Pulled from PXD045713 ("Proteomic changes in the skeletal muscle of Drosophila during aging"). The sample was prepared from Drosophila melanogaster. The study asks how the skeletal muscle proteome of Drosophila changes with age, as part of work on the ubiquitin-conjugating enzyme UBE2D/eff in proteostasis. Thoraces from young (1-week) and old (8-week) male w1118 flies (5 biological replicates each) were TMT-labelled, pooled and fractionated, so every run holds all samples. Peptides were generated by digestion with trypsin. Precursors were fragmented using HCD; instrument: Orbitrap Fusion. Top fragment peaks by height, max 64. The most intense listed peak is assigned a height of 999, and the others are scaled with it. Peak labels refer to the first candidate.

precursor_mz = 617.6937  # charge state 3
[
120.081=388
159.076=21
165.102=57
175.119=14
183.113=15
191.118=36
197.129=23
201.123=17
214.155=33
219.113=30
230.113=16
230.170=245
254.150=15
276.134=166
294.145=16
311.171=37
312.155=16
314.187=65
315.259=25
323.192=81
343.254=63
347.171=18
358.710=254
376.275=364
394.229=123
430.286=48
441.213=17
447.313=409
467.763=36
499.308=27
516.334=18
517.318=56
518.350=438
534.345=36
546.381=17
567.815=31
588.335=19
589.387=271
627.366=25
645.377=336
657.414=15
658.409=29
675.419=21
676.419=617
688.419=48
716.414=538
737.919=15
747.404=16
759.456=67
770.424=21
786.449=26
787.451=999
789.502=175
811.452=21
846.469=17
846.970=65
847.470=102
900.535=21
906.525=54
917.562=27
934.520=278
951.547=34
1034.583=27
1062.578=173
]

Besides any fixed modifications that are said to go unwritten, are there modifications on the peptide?
Yes - a TMT 6/10/11-plex tag on the N-terminus and a TMT 6/10/11-plex tag on K14.

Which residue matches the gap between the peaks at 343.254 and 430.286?
The spacing of 87.032 matches serine (S), whose residue mass is 87.032.

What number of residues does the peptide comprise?
The peptide is 14 residues long.

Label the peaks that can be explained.
376.275  y1 +K(+229.16)
447.313  y2 +A
518.350  y3 +A
589.387  y4 +A
676.419  y5 +S
789.502  y6 +I
917.562  y7 +Q
343.254  b1 +(+229.16)-L
430.286  b2 +S
517.318  b3 +S
645.377  b4 +Q
716.414  b5 +A
787.451  b6 +A
934.520  b7 +F
1062.578  b8 +Q
658.409  y5-H2O
900.535  y7-NH3
499.308  b3-H2O
627.366  b4-H2O
770.424  b6-NH3
315.259  a1
688.419  a5
759.456  a6
906.525  a7
1034.583  a8
159.076  internal-SA
183.113  internal-IS-H2O
191.118  internal-AF-CO
201.123  internal-IS
219.113  internal-AF
230.113  internal-SAA
276.134  internal-FQ
347.171  internal-AFQ
120.081  imm F
230.170  whole tag

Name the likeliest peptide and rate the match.
(+229.16)-LSSQAAFQISAAAK(+229.16)
Confidence: 0.99

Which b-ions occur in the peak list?
b1, b2, b3, b4, b5, b6, b7 and b8.

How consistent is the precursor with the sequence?
The calculated value is m/z 617.6962, and the resulting error is -4.0 ppm.

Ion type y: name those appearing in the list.
y1, y2, y3, y4, y5, y6 and y7.